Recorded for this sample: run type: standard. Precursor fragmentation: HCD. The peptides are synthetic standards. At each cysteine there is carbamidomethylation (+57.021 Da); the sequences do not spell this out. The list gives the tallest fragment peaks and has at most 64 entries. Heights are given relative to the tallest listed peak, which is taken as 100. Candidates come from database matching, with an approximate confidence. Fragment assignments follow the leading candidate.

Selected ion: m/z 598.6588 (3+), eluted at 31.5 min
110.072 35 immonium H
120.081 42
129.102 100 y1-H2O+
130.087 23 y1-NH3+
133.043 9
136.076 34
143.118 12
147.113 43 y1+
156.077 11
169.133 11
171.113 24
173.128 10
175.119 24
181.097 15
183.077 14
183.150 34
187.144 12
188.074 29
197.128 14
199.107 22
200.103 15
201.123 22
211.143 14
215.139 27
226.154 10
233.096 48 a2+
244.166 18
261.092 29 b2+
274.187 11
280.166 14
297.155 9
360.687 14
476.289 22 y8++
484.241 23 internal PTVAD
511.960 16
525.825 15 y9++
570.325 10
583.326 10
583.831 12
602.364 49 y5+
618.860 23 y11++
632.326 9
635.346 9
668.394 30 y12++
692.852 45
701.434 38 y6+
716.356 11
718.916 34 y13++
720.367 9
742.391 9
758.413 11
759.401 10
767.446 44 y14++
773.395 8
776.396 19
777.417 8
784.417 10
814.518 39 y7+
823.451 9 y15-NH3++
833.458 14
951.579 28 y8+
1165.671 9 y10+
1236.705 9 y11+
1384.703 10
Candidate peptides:
#1 MEPTVADVHLVPRTTK 99%
PTMs: none
Theoretical neutral mass: 1792.9506 Da
Mass error: +2.2 ppm
Cleavages seen: 11 of 15
Precursor neutral mass: 1792.955 Da